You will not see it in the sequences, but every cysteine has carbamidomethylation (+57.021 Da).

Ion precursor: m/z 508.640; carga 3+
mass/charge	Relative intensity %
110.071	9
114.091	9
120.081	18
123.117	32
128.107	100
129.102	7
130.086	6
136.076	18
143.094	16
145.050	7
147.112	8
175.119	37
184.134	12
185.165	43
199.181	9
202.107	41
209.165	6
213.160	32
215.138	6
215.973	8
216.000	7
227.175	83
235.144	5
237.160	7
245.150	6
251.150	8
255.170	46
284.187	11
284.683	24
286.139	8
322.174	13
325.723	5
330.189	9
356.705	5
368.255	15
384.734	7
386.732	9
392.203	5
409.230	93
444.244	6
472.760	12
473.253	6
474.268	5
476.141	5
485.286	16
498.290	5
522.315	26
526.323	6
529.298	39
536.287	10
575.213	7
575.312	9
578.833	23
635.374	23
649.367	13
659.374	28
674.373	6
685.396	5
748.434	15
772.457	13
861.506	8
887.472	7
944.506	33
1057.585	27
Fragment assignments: 175.12 is y1+ +R; 409.23 is y3+ +PH; 522.32 is y4+ +I; 659.37 is y5+ +H; 330.19 is y5++; 772.46 is y6+ +L; 386.73 is y6++; 444.24 is y7++ +D; 944.51 is y8+ +G; 472.76 is y8++; 1057.59 is y9+ +L; 529.30 is y9++; 578.83 is y10++ +V; 635.37 is y11++ +L; 255.17 is b2+ +[Acetyl]-LV; 368.26 is b3+ +L; 392.20 is y3-NH3+; 237.16 is b2-H2O+; 128.11 is a1+; 227.18 is a2+; 185.17 is internal VL-CO; 213.16 is internal VL; 251.15 is internal LH; 286.14 is internal LGD; 110.07 is imm(H)
Sequences that fit:
1. [Acetyl]-LVLVLGDLHIPHR (99%)
Mods: acetylation on the N-terminus
Formula: C71H118N20O17
Monoisotopic mass: 1522.8984 Da
Measured neutral mass: 1522.898 Da

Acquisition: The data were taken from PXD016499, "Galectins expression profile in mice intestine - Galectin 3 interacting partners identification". The sample was sourced from Mus musculus. Conditions of this sample: strain: C57BL/6; material: jejunum enterocytes. The peptides result from digestion with trypsin. Fragmented by HCD.